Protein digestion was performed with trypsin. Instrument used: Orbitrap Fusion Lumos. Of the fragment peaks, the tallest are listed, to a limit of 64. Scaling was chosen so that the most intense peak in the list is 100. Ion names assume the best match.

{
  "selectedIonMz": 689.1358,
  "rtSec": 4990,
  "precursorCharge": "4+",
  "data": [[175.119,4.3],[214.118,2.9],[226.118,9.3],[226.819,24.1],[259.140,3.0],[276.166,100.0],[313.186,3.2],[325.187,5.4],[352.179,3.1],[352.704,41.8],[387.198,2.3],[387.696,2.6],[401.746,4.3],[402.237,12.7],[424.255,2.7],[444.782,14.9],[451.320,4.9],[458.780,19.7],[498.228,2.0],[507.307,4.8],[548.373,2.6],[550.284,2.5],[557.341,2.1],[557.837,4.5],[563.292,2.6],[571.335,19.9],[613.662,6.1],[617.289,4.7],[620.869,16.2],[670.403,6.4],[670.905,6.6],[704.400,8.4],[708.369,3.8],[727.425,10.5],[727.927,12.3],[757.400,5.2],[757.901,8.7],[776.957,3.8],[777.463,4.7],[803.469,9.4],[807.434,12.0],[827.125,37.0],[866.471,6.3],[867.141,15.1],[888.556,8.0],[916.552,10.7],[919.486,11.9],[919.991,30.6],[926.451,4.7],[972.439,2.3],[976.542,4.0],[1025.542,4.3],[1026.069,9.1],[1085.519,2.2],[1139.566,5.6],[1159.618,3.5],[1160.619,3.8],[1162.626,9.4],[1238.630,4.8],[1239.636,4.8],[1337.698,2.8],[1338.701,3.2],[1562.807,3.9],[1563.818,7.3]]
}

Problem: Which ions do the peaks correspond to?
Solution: 175.12 -> y1; 276.17 -> y2; 617.29 -> y5; 387.20 -> y6++; 757.40 -> y13++; 919.49 -> y16++; 704.40 -> b4; 352.70 -> b4++; 803.47 -> b5; 402.24 -> b5++; 916.55 -> b6; 458.78 -> b6++; 507.31 -> b7++; 571.34 -> b8++; 620.87 -> b9++; 670.40 -> b10++; 727.43 -> b11++; 776.96 -> b12++; 259.14 -> y2-NH3; 972.44 -> y8-NH3; 1085.52 -> y9-NH3; 888.56 -> a6; 214.12 -> int VN; 226.12 -> int PQ; 313.19 -> int VVN; 325.19 -> int PQV; 424.26 -> int PQVV; 498.23 -> int RPED; 670.91 -> b10++ isotope; 727.93 -> b11++ isotope; 757.90 -> y13++ isotope; 777.46 -> b12++ isotope

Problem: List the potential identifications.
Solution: (tmtpro)-RAGDVIPQVVNVVLSERPEDTR (prob. 99%)